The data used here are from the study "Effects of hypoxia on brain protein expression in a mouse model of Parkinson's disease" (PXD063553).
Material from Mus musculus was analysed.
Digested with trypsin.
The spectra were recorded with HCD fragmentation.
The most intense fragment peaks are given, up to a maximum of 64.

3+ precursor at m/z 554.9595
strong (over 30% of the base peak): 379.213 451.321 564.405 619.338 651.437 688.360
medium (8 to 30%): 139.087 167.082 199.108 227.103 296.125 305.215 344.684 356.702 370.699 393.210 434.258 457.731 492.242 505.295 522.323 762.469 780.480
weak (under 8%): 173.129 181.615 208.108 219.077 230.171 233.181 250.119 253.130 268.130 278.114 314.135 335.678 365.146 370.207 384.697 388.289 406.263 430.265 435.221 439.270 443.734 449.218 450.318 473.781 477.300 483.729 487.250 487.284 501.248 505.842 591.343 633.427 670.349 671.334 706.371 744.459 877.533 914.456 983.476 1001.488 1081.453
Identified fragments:
451.321: y1 +K(+304.21)
564.405: y2 +L
651.437: y3 +S
780.480: y4 +E
877.533: y5 +P
439.270: y5++
434.258: b1 +(+304.21)-E
505.295: b2 +A
619.338: b3 +N
633.427: y3-H2O
762.469: y4-H2O
430.265: y5-H2O++
473.781: y6-H3PO4++
487.284: b2-H2O
688.360: b4-H3PO4
914.456: b6-H3PO4
1001.488: b7-H3PO4
1081.453: b7-H2O
406.263: a1
477.300: a2
591.343: a3
199.108: int. PE-CO
227.103: int. PE
296.125: int. PES-H2O
314.135: int. PES
305.215: tag ion
Possible peptides:
  (+304.21)-EANS(+79.97)PESLK(+304.21) - 0.99
Modifications: a TMTpro tag on the N-terminus, phosphorylation on S4 and a TMTpro tag on K9; Formula: C56[13C]14H118N13[15N]4O26P; Precursor error: +2.6 ppm; Cleavages seen: 8 of 8; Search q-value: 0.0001; Protein match: Synaptotagmin-4 (Syt4, P40749); Taxon: Mus musculus; Observed mass: 1661.857 Da